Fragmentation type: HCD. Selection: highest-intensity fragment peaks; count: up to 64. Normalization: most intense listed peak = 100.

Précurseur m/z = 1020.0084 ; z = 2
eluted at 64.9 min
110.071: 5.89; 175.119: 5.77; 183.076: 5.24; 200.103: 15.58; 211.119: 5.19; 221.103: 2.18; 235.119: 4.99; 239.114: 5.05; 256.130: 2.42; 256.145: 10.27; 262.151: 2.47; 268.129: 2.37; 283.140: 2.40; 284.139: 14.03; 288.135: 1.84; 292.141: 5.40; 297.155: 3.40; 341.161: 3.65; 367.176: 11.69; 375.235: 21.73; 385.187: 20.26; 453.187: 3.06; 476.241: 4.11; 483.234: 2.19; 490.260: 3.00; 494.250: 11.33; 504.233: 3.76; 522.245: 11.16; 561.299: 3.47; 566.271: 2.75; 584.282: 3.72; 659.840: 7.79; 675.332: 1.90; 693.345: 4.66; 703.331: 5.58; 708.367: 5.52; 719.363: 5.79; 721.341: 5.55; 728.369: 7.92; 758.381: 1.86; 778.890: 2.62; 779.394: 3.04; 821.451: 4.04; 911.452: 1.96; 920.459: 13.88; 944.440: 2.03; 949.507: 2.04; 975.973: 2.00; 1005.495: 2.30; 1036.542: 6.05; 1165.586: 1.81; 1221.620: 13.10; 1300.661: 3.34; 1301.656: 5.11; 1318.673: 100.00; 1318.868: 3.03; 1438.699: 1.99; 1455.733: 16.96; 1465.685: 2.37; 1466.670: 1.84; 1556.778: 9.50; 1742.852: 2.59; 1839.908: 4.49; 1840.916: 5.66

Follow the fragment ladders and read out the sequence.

A precursor at m/z 1020.0084 with charge 2+ means a neutral mass of 2038.002 Da.

y-ion series, C-terminus onward, starting at 19.018 (water plus a proton):
y1 175.119: +156.101 = R
y2 262.151: +87.032 = S
y3 375.235: +113.084 = L/I
y4 490.260: +115.025 = D
y5 561.299: +71.039 = A
y6 708.367: +147.068 = F
y7 821.451: +113.084 = L/I
y8 949.507: +128.056 = Q
y9 1036.542: +87.035 = S
y11 1221.620: +185.078 = perhaps A + N, or G + Q (order unknown)
y12 1318.673: +97.053 = P
y13 1455.733: +137.060 = H
y14 1556.778: +101.045 = T
y15 1742.852: +186.074 = W
y16 1839.908: +97.056 = P
Subtracting the last y ion from MH+: 199.10 = perhaps A + Q (order unknown)

b-ion ladder, read starting at the N-terminus, from a single proton (1.007):
b2 200.103: +199.096 = perhaps A + Q (order unknown)
b3 297.155: +97.052 = P
b4 483.234: +186.079 = W
b5 584.282: +101.048 = T
b6 721.341: +137.059 = H

These singly charged ions give only part of the sequence: [gap 199.096]PWTHP[gap 185.078]SQLFADLSR. L = Leu or Ile.

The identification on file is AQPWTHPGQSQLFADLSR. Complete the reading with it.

199.096 = AQ (calculated 199.096)
185.078 = GQ (calculated 185.080)
Its calculated mass is 2038.002 Da, and the precursor gives 2038.002.

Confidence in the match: firm, 99%
What each peak is: 1318.673 [y12+]; 375.235 [y3+]; 385.187 [int. PWT]; 1455.733 [y13+]; 200.103 [b2+]; 284.139 [int. PW]; 920.459 [y16++]; 1221.620 [y11+]; 367.176 [int. PWT-H2O]; 522.245 [int. PWTH]; 256.145 [int. PW-CO]; 1556.778 [y14+]; 728.369 [y13++]; 659.840 [y12++]; 1036.542 [y9+]; 110.071 [Imm-H]; 719.363 [y13-H2O++]; 175.119 [y1+]; 1840.916 [y16+ 13C]; 703.331 [b6-H2O+]; 721.341 [b6+]; 708.367 [y6+]; 292.141 [int. HPG]; 183.076 [b2-NH3+]; 211.119 [int. TH-CO]; 1301.656 [y12-NH3+]; 239.114 [int. TH]; 235.119 [int. HP]; 693.345 [a6+]; 1839.908 [y16+]; 821.451 [y7+]; 584.282 [b5+]; 561.299 [y5+]; 297.155 [b3+]; 1300.661 [y12-H2O+]; 779.394 [y14++ 13C]; 490.260 [y4+]; 566.271 [b5-H2O+]; 778.890 [y14++]; 1742.852 [y15+]; 262.151 [y2+]; 283.140 [int. PGQ]; 483.234 [b4+]; 221.103 [int. TH-H2O]; 949.507 [y8+]; 975.973 [y17-NH3++]; 1438.699 [y13-NH3+]; 911.452 [y16-H2O++]; 288.135 [int. WT]